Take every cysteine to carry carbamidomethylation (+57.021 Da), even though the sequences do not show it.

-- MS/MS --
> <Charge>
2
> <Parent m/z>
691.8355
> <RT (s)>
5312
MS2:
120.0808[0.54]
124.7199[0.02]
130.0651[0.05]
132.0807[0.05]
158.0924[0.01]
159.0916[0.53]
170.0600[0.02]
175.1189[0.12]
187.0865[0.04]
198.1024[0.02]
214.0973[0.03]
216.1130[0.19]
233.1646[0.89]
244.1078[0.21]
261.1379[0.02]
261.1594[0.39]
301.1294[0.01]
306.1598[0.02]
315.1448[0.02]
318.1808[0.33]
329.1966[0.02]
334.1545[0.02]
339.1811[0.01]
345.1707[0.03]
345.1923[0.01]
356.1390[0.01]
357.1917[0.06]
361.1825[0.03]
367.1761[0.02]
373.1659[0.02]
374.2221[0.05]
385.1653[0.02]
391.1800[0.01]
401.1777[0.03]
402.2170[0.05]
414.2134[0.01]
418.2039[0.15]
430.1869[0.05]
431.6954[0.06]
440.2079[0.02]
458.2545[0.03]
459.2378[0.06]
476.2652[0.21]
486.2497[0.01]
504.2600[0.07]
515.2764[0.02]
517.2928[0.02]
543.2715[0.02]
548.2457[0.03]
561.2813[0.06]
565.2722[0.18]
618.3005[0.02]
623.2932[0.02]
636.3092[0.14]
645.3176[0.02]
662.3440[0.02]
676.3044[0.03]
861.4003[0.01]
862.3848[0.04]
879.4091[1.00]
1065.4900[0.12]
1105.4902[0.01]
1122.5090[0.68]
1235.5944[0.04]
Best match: FLGWWGAFGGER
Match confidence: confident
Other possibilities: none in contention
Mods: none; Theoretical neutral mass: 1381.6568 Da; Protein match: Cytochrome b-c1 complex subunit 8 (A0A0F7SN78); Protein positions: 17-28; Protein's organism: Phaffia rhodozyma; Observed mass: 1381.656 Da
Fragment matches: 175.12: y1+ | 361.18: y3+ | 418.20: y4+ | 565.27: y5+ | 636.31: y6+ | 879.41: y8+ | 440.21: y8++ | 1065.49: y9+ | 1122.51: y10+ | 1235.59: y11+ | 618.30: y11++ | 261.16: b2+ | 318.18: b3+ | 504.26: b4+ | 158.09: y1-NH3+ | 401.18: y4-NH3+ | 548.25: y5-NH3+ | 676.30: y7-NH3+ | 861.40: y8-H2O+ | 862.38: y8-NH3+ | 431.70: y8-NH3++ | 1105.49: y10-NH3+ | 486.25: b4-H2O+ | 233.16: a2+ | 476.27: a4+ | 216.11: GW-CO internal | 244.11: GW internal | 315.14: WGA internal | 345.17: WW-CO internal | 357.19: LGW internal | 373.17: WW internal | 430.19: GWW internal | 543.27: LGWW internal | 120.08: immonium F | 159.09: immonium W

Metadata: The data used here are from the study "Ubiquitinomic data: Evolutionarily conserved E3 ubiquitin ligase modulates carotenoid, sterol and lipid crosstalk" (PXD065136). The sample material stems from Phaffia rhodozyma. Experimental condition: strain: CBS 6938; genotype: wild type; material: cells; time: 12 h culture; extract: K-ε-GG ubiquitin remnant peptide enrichment. Cleavage enzyme: trypsin. Acquisition details: instrument Q Exactive HF-X, fragmentation HCD.